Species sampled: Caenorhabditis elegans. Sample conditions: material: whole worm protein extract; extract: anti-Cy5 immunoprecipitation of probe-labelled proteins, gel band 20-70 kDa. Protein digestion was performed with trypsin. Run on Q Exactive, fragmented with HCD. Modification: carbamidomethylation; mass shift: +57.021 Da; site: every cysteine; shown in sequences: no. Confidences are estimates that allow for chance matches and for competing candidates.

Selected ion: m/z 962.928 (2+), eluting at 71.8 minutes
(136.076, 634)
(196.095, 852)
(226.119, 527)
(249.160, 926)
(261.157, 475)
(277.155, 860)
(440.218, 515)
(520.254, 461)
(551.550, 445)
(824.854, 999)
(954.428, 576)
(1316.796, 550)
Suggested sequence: YIYYDEGTREDCVNK
Estimated probability: 90%
PTMs: only the fixed ones
Formula: C83H121N21O30S
Intensity explained: 62%
Bonds covered: 4 of 14
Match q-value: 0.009
Protein's organism: Caenorhabditis elegans
Neutral mass: 1923.841 Da
Order taken from the database: Y1-I2, Y4-D11, C12-V13, N14-K15
Assigned peaks:
* 136.076 = Imm-Y
* 249.160 = a(2)
* 261.157 = y(2)
* 277.155 = b(2)
* 440.218 = b(3)
* 520.254 = y(4)
* 824.854 = y(13) 2+